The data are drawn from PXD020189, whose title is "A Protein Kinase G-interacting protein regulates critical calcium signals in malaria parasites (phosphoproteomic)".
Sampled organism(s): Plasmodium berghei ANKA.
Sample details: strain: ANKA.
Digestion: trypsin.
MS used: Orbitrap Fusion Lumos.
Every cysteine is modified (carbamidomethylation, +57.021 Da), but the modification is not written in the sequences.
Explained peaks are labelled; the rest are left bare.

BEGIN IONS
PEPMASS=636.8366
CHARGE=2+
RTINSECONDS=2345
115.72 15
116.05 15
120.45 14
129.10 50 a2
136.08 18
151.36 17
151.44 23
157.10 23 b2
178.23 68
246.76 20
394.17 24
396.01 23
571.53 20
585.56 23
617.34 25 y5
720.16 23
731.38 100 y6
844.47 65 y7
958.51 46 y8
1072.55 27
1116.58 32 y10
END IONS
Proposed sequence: GVGTNLNNINTR (probable, 90%)
Modified residues: none
Formula: C51H89N19O19
Error: +0.3 ppm
Bonds covered: 5 of 11
Protein: Suppressor of forked domain-containing protein (PBANKA_1241300, A0A509AV82)
Neutral mass: 1271.659 Da
Order taken from the database: G1-V2, G3-T4, N8-R12